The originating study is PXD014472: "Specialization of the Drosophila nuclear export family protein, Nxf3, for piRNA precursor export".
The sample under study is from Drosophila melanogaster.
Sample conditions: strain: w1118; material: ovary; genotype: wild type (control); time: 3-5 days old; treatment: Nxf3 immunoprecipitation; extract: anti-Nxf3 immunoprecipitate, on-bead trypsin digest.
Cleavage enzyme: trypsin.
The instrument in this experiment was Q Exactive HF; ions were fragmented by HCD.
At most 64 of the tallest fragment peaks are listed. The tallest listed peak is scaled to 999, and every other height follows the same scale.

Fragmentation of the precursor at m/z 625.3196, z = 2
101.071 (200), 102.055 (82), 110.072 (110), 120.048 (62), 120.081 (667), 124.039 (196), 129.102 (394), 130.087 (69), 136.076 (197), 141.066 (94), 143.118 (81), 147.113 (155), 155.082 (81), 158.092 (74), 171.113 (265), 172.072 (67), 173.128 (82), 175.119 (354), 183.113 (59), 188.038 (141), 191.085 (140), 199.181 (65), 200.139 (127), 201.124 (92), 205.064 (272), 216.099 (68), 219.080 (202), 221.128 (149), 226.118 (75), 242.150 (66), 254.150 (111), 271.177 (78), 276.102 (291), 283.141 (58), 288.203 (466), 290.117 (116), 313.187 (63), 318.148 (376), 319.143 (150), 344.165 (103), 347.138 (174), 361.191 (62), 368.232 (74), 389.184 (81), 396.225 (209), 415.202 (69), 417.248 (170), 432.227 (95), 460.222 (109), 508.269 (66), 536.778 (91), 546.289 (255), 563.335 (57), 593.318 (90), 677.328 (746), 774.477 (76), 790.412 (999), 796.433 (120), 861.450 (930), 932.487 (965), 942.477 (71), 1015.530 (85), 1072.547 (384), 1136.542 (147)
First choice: IGM[+15.9949]AALMEELR
Est. probability: 99%
Formula: C52H92N14O17S2
Bonds covered: 10 of 10
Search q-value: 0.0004
Protein: Vitelline membrane protein Vm32E (Vm32E, Q9VKI3)
Species: Drosophila melanogaster
Order not shown by the fragments: none
Peak annotations: {"102.06": "E immonium", "143.12": "a2", "158.09": "y1-NH3", "171.11": "b2", "175.12": "y1", "191.09": "internal M[+15.9949]A-CO", "205.06": "internal GM[+15.9949]", "219.08": "internal M[+15.9949]A", "254.15": "b3-CH4SO", "271.18": "y2-NH3", "276.10": "internal GM[+15.9949]A", "288.20": "y2", "290.12": "internal M[+15.9949]AA", "318.15": "b3", "347.14": "internal GM[+15.9949]AA", "361.19": "a4", "389.18": "b4", "396.23": "b5-CH4SO", "417.25": "y3", "432.23": "a5", "460.22": "b5", "546.29": "y4", "593.32": "precursor-CH4SO++", "677.33": "y5", "790.41": "y6", "861.45": "y7", "932.49": "y8", "1015.53": "y9-CH4SO", "1072.55": "y10-CH4SO", "1136.54": "y10"}